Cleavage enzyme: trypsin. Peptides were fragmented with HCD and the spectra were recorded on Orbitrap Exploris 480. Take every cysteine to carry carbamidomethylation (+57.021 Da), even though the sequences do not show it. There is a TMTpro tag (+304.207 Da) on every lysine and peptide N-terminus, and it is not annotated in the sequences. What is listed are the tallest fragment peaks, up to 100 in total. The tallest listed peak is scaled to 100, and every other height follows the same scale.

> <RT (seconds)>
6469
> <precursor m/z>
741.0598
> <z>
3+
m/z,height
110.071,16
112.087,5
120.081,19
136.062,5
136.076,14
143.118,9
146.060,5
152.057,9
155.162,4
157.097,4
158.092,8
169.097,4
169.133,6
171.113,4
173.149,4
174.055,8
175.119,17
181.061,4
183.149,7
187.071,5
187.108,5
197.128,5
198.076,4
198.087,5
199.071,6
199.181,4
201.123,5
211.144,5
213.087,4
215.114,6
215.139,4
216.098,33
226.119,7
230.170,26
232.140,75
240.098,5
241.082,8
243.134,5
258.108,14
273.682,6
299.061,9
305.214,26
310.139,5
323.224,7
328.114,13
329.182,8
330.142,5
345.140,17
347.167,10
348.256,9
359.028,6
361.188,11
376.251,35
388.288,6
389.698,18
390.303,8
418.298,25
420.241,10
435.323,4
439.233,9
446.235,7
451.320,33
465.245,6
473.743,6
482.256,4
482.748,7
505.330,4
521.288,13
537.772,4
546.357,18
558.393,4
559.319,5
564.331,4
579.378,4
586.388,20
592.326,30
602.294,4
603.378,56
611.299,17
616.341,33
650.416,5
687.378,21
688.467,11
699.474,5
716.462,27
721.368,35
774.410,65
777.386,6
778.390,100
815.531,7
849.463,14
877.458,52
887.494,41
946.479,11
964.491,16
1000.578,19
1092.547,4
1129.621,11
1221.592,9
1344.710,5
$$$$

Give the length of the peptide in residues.
19 residues in total.

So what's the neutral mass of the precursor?
2220.158 Da, from (m/z − 1.00728) × 3.

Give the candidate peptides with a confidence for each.
DTAEGVSQELISAGLVDGR
Certainty: confident

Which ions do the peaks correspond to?
- y1, 175.119
- y2, 232.140
- y3, 347.167
- y4, 446.235
- y5, 559.319
- y6, 616.341
- y7, 687.378
- y8, 774.410
- y9, 887.494
- y10, 1000.578
- y11, 1129.621
- y13, 1344.710
- b1, 420.241
- b2, 521.288
- b3, 592.326
- b4, 721.368
- b5, 778.390
- b6, 877.458
- b7, 964.491
- b8, 1092.547
- b9, 1221.592
- y1-NH3, 158.092
- y2-NH3, 215.114
- y3-NH3, 330.142
- b7-H2O, 946.479
- a3, 564.331
- a6, 849.463
- internal GL-CO, 143.118
- internal GV, 157.097
- internal VS-H2O, 169.097
- internal GL, 171.113
- internal EG, 187.071
- internal VS, 187.108
- internal SQ-H2O, 198.087
- internal IS, 201.123
- internal EL-CO, 215.139
- internal SQ, 216.098
- internal QE-H2O, 240.098
- internal EL, 243.134
- internal QE, 258.108
- internal ISAG, 329.182
- internal SQE, 345.140
- R-NH3 immonium, 112.087
- tag ion, 305.214

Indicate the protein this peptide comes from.
Serine/threonine-protein kinase OSR1 (OXSR1, O95747), residues 459 to 477.

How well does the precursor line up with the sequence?
The expected m/z is 741.0592, making the error +0.8 ppm.